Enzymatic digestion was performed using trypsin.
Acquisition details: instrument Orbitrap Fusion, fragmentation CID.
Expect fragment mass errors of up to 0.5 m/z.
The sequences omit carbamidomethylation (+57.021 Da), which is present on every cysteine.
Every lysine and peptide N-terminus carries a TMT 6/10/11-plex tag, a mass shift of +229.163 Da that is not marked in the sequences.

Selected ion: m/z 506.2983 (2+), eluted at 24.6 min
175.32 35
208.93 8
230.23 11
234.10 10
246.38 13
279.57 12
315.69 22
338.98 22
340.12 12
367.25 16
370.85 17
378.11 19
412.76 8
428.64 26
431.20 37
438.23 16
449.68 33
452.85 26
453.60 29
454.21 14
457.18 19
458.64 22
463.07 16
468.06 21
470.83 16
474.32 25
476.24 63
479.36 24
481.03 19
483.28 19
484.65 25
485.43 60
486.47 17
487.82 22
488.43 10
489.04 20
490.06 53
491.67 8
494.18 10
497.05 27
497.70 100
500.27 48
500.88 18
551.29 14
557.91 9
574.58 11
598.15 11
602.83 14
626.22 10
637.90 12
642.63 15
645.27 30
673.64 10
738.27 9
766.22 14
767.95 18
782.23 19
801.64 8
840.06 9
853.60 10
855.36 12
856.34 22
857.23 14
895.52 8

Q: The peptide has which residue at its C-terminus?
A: R, arginine.

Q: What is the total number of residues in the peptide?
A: Number of residues: 7.

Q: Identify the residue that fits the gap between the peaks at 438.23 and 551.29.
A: Measured gap 113.06 versus residue mass 113.08: a match to leucine or isoleucine (L/I).

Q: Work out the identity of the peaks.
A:
175.32 y_1
367.25 b_1
438.23 b_2
497.70 parent-18^2
551.29 b_3
645.27 y_6

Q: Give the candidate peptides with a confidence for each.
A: HAIQSAR
Confidence: probable, 95%

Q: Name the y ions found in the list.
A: y1 and y6.